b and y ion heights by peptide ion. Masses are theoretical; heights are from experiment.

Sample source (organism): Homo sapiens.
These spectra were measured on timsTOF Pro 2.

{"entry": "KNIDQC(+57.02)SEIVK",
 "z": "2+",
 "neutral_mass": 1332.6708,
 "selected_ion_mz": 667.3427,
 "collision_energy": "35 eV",
 "x": [356.229, 359.265, 488.308, 575.340, 599.315, 735.371, 759.345, 846.377, 863.429, 975.420, 978.456, 1088.504, 1091.540, 1187.573, 1205.583],
 "RelativeIntensity": [18, 100, 70, 78, 61, 56, 40, 24, 59, 39, 55, 39, 30, 39, 46],
 "ion": ["b(3)", "y(3)", "y(4)", "y(5)", "b(5)", "y(6)", "b(6)", "b(7)", "y(7)", "b(8)", "y(8)", "b(9)", "y(9)", "b(10)", "y(10)"]}

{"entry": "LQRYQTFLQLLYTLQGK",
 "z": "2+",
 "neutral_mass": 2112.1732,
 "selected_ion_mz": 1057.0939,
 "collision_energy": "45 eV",
 "x": [445.277, 546.325, 709.388, 790.421, 822.472, 935.556, 1050.573, 1404.800, 1567.863],
 "RelativeIntensity": [89, 85, 100, 94, 92, 74, 95, 74, 21],
 "ion": ["y(4)", "y(5)", "y(6)", "b(6)", "y(7)", "y(8)", "b(8)", "b(11)", "b(12)"]}

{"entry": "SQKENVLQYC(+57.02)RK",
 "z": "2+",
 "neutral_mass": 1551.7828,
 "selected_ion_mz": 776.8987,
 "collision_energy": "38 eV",
 "x": [463.245, 473.235, 587.278, 626.308, 686.347, 754.366, 799.431, 867.451, 927.489, 966.519, 1090.553, 1209.604],
 "RelativeIntensity": [69, 39, 42, 100, 34, 34, 32, 39, 51, 66, 36, 16],
 "ion": ["y(3)", "b(4)", "b(5)", "y(4)", "b(6)", "y(5)", "b(7)", "y(6)", "b(8)", "y(7)", "b(9)", "y(9)"]}

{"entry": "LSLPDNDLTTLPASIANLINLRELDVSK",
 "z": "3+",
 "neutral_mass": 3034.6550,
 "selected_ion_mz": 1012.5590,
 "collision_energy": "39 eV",
 "x": [314.207, 333.213, 526.287, 537.301, 640.330, 755.357, 868.441, 927.028, 969.489, 983.570, 1034.094, 1073.595, 1084.618, 1141.160, 1173.655, 1198.673, 1255.695, 1352.232, 1361.735],
 "RelativeIntensity": [58, 52, 27, 100, 27, 25, 47, 50, 32, 83, 10, 49, 54, 83, 36, 24, 44, 49, 66],
 "ion": ["b(3)", "y(3)", "b(5)", "y(9) 2+", "b(6)", "b(7)", "b(8)", "y(17) 2+", "b(9)", "y(18) 2+", "y(19) 2+", "y(9)", "y(20) 2+", "y(21) 2+", "b(22) 2+", "y(22) 2+", "y(23) 2+", "b(25) 2+", "y(25) 2+"]}

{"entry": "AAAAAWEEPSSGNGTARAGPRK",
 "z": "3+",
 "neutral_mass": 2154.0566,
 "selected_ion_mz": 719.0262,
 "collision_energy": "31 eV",
 "x": [285.156, 356.193, 457.288, 514.291, 542.272, 542.802, 629.834, 671.315, 678.361, 742.882, 800.357, 807.403, 897.410, 900.443, 935.961, 971.480, 1006.998],
 "RelativeIntensity": [18, 21, 21, 48, 32, 22, 28, 19, 100, 24, 30, 50, 13, 56, 26, 20, 21],
 "ion": ["b(4)", "b(5)", "y(4)", "y(10) 2+", "b(6)", "y(11) 2+", "y(13) 2+", "b(7)", "y(14) 2+", "y(15) 2+", "b(8)", "y(16) 2+", "b(9)", "y(17) 2+", "y(18) 2+", "y(19) 2+", "y(20) 2+"]}

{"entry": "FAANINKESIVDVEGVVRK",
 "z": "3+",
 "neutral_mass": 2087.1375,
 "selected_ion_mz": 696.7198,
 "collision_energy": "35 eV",
 "x": [219.113, 290.150, 303.214, 344.211, 393.745, 402.282, 404.193, 444.732, 451.259, 488.248, 500.793, 501.351, 517.277, 544.790, 557.335, 558.372, 594.325, 600.851, 631.320, 651.838, 665.372, 687.415, 701.372, 729.420, 759.415, 765.894, 786.441, 786.483, 794.404, 842.983, 888.457, 900.005, 901.510, 935.523, 971.042, 971.523, 975.489, 1000.579, 1088.573, 1113.663, 1187.642, 1200.695, 1302.669, 1329.737, 1401.737, 1457.832, 1571.875],
 "RelativeIntensity": [17, 26, 21, 17, 14, 38, 33, 14, 15, 3, 19, 30, 25, 17, 18, 33, 10, 20, 10, 32, 12, 100, 22, 14, 14, 21, 50, 36, 16, 18, 15, 16, 79, 34, 16, 17, 23, 42, 53, 12, 9, 12, 17, 13, 4, 14, 14],
 "ion": ["b(2)", "b(3)", "y(2)", "y(6) 2+", "y(7) 2+", "y(3)", "b(4)", "b(8) 2+", "y(8) 2+", "b(9) 2+", "y(9) 2+", "y(4)", "b(5)", "b(10) 2+", "y(10) 2+", "y(5)", "b(11) 2+", "y(11) 2+", "b(6)", "b(12) 2+", "y(12) 2+", "y(6)", "b(13) 2+", "y(13) 2+", "b(7)", "b(14) 2+", "y(14) 2+", "y(7)", "b(15) 2+", "y(15) 2+", "b(8)", "y(16) 2+", "y(8)", "y(17) 2+", "y(18) 2+", "b(18) 2+", "b(9)", "y(9)", "b(10)", "y(10)", "b(11)", "y(11)", "b(12)", "y(12)", "b(13)", "y(13)", "y(14)"]}

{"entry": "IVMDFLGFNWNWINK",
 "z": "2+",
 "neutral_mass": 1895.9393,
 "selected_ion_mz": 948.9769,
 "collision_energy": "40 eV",
 "x": [213.160, 261.156, 374.240, 459.227, 560.319, 606.296, 674.362, 719.380, 776.401, 860.441, 923.470, 974.484, 1121.553, 1178.574, 1223.592, 1291.658, 1337.635, 1553.754],
 "RelativeIntensity": [86, 66, 76, 58, 74, 64, 32, 49, 76, 66, 56, 49, 44, 74, 66, 33, 100, 67],
 "ion": ["b(2)", "y(2)", "y(3)", "b(4)", "y(4)", "b(5)", "y(5)", "b(6)", "b(7)", "y(6)", "b(8)", "y(7)", "y(8)", "y(9)", "b(10)", "y(10)", "b(11)", "y(12)"]}

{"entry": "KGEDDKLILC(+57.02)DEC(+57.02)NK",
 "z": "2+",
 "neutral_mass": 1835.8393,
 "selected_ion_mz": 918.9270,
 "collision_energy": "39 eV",
 "x": [261.156, 430.193, 673.315, 825.287, 899.483, 938.371, 1012.567, 1164.539, 1292.634, 1407.661],
 "RelativeIntensity": [65, 45, 64, 43, 23, 100, 70, 35, 66, 39],
 "ion": ["y(2)", "b(4)", "b(6)", "y(6)", "b(8)", "y(7)", "b(9)", "y(9)", "y(10)", "y(11)"]}

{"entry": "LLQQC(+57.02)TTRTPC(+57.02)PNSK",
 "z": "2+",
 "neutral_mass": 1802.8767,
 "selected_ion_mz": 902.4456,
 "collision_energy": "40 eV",
 "x": [355.234, 445.241, 643.323, 702.324, 959.473, 1060.520, 1102.567, 1321.599, 1359.651],
 "RelativeIntensity": [82, 100, 44, 62, 60, 41, 30, 63, 18],
 "ion": ["b(3)", "y(4)", "b(5)", "y(6)", "y(8)", "y(9)", "b(9)", "y(11)", "b(11)"]}

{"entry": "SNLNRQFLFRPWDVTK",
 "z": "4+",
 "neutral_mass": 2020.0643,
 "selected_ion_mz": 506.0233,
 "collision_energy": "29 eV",
 "x": [248.160, 293.159, 315.166, 347.229, 373.198, 451.248, 462.256, 487.264, 524.782, 581.324, 585.310, 648.335, 654.859, 713.369, 718.888, 745.388, 796.938, 837.929, 860.437, 887.463, 901.489, 910.502, 973.521, 1048.557, 1161.641],
 "RelativeIntensity": [59, 37, 28, 56, 30, 55, 22, 43, 100, 90, 25, 25, 26, 31, 47, 10, 27, 22, 20, 21, 27, 19, 11, 29, 20],
 "ion": ["y(2)", "b(5) 2+", "b(3)", "y(3)", "y(6) 2+", "y(7) 2+", "y(4)", "b(8) 2+", "y(8) 2+", "y(9) 2+", "b(5)", "y(5)", "y(10) 2+", "b(6)", "y(11) 2+", "y(6)", "y(12) 2+", "b(13) 2+", "b(7)", "b(14) 2+", "y(7)", "y(14) 2+", "b(8)", "y(8)", "y(9)"]}

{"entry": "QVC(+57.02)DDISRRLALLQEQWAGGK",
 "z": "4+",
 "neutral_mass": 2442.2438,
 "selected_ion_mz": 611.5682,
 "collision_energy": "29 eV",
 "x": [323.669, 332.193, 503.192, 518.272, 618.219, 646.331, 770.917, 775.373, 903.432],
 "RelativeIntensity": [15, 51, 51, 59, 68, 100, 32, 15, 70],
 "ion": ["y(6) 2+", "y(4)", "b(4)", "y(5)", "b(5)", "y(6)", "b(13) 2+", "y(7)", "y(8)"]}

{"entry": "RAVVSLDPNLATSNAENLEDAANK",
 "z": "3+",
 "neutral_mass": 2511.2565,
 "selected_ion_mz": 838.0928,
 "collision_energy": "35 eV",
 "x": [419.743, 426.282, 476.764, 533.306, 568.825, 594.778, 619.349, 626.398, 647.299, 688.818, 719.886, 724.337, 741.425, 755.405, 760.384, 874.427, 933.489, 952.521, 1000.482, 1003.469, 1074.506, 1091.043, 1136.642, 1143.066, 1275.581, 1376.629, 1447.666],
 "RelativeIntensity": [81, 61, 78, 55, 96, 55, 100, 54, 45, 66, 61, 62, 34, 52, 36, 82, 49, 45, 35, 12, 55, 36, 46, 96, 35, 31, 42],
 "ion": ["b(8) 2+", "b(4)", "b(9) 2+", "b(10) 2+", "b(11) 2+", "y(11) 2+", "b(12) 2+", "b(6)", "y(6)", "y(13) 2+", "b(14) 2+", "y(14) 2+", "b(7)", "b(15) 2+", "y(7)", "y(8)", "b(18) 2+", "b(9)", "y(19) 2+", "y(9)", "y(10)", "b(21) 2+", "b(11)", "y(22) 2+", "y(12)", "y(13)", "y(14)"]}

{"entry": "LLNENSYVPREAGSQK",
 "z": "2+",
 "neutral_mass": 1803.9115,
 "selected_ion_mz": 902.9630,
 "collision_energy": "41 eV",
 "x": [341.218, 362.203, 419.225, 584.304, 619.305, 671.336, 834.399, 872.458, 933.468, 971.527, 1221.622, 1335.665, 1464.708],
 "RelativeIntensity": [100, 45, 72, 78, 43, 61, 40, 87, 74, 15, 24, 33, 43],
 "ion": ["b(3)", "y(3)", "y(4)", "b(5)", "y(6)", "b(6)", "b(7)", "y(8)", "b(8)", "y(9)", "y(11)", "y(12)", "y(13)"]}